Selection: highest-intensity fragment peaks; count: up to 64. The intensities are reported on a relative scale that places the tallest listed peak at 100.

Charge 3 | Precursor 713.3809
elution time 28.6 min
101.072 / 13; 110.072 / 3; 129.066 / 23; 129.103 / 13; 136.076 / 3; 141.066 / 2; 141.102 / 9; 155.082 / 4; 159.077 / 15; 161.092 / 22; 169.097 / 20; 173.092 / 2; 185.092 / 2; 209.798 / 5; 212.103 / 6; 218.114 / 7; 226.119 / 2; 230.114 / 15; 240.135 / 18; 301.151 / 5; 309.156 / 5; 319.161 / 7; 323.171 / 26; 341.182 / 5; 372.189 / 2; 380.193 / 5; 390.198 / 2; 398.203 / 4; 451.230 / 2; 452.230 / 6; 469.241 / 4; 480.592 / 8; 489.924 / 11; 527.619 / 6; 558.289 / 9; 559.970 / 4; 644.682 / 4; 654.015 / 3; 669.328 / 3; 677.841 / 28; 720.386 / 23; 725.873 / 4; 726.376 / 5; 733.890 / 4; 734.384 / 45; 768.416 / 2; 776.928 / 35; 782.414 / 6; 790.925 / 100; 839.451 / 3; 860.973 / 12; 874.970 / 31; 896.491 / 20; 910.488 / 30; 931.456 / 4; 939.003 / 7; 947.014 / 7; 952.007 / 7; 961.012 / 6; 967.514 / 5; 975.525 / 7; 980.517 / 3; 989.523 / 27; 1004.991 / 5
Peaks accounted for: 161.092 (y2), 218.114 (y3), 319.161 (y4), 390.198 (y5), 558.289 (y7), 677.841 (b12^2), 734.384 (b13^2), 790.925 (b14^2), 839.451 (b15^2), 874.970 (b16^2), 910.488 (b17^2), 961.012 (b18^2), 989.523 (b19^2), 301.151 (y4-H2O), 372.189 (y5-H2O), 240.135 (b2-NH3), 669.328 (b12-NH3^2), 725.873 (b13-NH3^2), 782.414 (b14-NH3^2), 952.007 (b18-H2O^2), 980.517 (b19-H2O^2), 129.066 (int(GA)), 141.066 (int(TG-H2O)), 141.102 (int(PA-CO)), 155.082 (int(AT-H2O)), 159.077 (int(TG)), 169.097 (int(PA)), 173.092 (int(AT)), 212.103 (int(ATG-H2O)), 230.114 (int(ATG)), 341.182 (int(PAAT)), 398.203 (int(PAATG)), 469.241 (int(PAATGA)), 101.072 (imm Q), 726.376 (b13-NH3^2 13C)
Match: KQWRDGRGAGQNIIPAATGAA
How sure: 90%
Mods: none | Theoretical neutral mass: 2137.1141 Da | Mass error: +3.2 ppm | Bonds covered: 8 of 20 | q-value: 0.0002 | Measured neutral mass: 2137.121 Da | Residues whose order the peaks leave open: K1-N12

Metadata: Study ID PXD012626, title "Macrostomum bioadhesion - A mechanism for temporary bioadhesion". Biological source: Macrostomum lignano. The sample: strain: DV1; material: tail tissue; extract: deglycosylated. Proteolytic enzyme: Lys-N. Instrument = Q Exactive; fragmentation = HCD.